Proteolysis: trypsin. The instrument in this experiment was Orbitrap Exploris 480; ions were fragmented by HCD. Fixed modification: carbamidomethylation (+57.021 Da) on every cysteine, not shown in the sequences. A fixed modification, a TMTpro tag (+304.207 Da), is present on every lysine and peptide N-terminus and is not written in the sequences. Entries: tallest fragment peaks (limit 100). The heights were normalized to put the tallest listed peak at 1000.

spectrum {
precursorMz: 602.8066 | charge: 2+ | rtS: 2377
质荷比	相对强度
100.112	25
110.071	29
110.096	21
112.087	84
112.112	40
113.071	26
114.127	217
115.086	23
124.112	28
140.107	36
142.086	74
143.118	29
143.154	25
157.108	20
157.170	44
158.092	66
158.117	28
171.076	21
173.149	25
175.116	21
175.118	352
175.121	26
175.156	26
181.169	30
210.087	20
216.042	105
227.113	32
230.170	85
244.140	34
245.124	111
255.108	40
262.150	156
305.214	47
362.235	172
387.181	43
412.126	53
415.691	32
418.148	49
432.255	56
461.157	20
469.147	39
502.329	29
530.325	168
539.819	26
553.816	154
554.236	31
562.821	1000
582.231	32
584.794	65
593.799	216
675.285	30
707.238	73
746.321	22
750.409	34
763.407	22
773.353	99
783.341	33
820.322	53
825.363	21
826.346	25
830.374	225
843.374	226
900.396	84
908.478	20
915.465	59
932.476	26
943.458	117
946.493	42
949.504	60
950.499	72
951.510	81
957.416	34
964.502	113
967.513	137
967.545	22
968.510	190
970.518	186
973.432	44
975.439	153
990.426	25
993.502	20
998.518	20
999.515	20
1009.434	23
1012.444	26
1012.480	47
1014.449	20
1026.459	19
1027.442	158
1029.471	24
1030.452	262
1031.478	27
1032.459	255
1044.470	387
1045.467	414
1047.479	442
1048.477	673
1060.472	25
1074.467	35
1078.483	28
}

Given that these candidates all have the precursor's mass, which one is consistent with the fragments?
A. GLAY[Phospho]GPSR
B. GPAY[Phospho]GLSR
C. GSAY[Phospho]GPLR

Option B, GPAY[Phospho]GLSR. Matched b and y ions: 5 for A, 11 for B and 3 for C.

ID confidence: almost certain, 99%
Explained peaks:
175.118,y(1)
262.150,y(2)
432.255,y(4)
675.285,y(5)
746.321,y(6)
843.374,y(7)
362.235,b(1)
530.325,b(3)
773.353,b(4)
830.374,b(5)
943.458,b(6)
157.108,y(1)-H2O
158.092,y(1)-NH3
244.140,y(2)-H2O
245.124,y(2)-NH3
825.363,y(7)-H2O
826.346,y(7)-NH3
1012.480,b(7)-H2O
502.329,a(3)
915.465,a(6)
553.816,parent-H3PO4(2+)
593.799,parent-H2O(2+)
412.126,internal PAY[Phospho]
469.147,internal PAY[Phospho]G
582.231,internal PAY[Phospho]GL
112.087,immonium R-NH3
216.042,immonium Y(ph)
305.214,intact tag